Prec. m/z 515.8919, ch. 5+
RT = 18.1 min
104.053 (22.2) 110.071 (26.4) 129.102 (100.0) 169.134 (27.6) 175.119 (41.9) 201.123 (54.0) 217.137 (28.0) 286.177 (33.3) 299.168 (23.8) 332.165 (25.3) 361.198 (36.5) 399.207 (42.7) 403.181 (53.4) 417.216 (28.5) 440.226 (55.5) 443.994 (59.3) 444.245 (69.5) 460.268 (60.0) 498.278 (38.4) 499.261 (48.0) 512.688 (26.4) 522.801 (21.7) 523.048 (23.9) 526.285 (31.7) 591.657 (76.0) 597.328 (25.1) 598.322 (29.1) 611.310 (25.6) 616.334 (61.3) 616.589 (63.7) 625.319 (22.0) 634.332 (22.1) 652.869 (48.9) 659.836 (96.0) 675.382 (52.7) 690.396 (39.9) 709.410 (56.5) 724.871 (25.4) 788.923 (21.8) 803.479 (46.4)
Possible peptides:
1) IYRLEKPVKAAHDKDLTHVWR | 90%
Modified residues: none; Share of listed intensity explained: 28%; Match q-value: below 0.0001; Protein match: Glycoside hydrolase family 57 (Amuc_1868, B2UN71); Residues: 318-338; Species: Akkermansia muciniphila
Annotated peaks:
- 110.071: H immonium
- 175.119: y1
- 299.168: y4 2+
- 361.198: y2
- 460.268: y3
- 526.285: y13 3+
- 591.657: y15 3+
- 597.328: y4
- 675.382: b5
- 724.871: y12 2+
- 788.923: y13 2+
- 803.479: b6

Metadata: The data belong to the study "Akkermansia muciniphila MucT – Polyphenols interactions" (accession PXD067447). This one is from Akkermansia muciniphila ATCC BAA-835. Sample details: strain: MucT (ATCC BAA-835); material: cells; medium: basal medium; treatment: vehicle control; time: 12 h. Digestion was done with trypsin. Precursors were fragmented using HCD; instrument: Orbitrap Exploris 480.